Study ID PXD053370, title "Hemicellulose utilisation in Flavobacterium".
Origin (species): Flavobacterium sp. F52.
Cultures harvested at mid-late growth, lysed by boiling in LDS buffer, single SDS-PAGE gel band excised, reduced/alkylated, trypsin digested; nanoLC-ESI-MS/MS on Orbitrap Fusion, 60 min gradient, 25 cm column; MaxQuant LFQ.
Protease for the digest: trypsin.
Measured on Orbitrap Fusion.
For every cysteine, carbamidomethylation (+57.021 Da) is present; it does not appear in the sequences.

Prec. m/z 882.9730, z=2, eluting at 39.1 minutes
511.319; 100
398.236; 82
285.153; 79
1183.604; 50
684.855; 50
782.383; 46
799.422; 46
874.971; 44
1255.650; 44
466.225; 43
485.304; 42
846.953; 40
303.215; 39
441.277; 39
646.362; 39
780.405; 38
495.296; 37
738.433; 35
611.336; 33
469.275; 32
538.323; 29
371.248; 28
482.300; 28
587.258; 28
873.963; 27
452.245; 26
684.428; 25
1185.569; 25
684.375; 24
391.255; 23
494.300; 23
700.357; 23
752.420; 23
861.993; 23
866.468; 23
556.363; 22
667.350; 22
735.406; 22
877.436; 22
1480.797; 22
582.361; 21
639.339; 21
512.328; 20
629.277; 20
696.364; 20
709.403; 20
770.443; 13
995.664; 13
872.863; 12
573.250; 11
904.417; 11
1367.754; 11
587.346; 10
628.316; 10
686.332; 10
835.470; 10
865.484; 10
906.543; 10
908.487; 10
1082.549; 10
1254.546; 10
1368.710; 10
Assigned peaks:
b5: 511.319
b4: 398.236
b3: 285.153
y10: 1183.604
y2: 303.215
precursor-H2O^2+: 873.963
y12^2+: 684.375
b5-NH3: 494.300
b8-H2O: 752.420
y7-NH3: 877.436
y13: 1480.797
b6: 582.361
b8: 770.443
y9: 1082.549
Shortlist:
1. GLNIIATSTIDEFSKR [0.90]
Elemental formula: C77H129N21O26 | Theoretical neutral mass: 1763.9418 Da | Intensity explained: 31% | Bond coverage: 7 of 15 | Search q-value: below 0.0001 | Order not fixed by the main ion series: G1-N3, T9-S14, K15-R16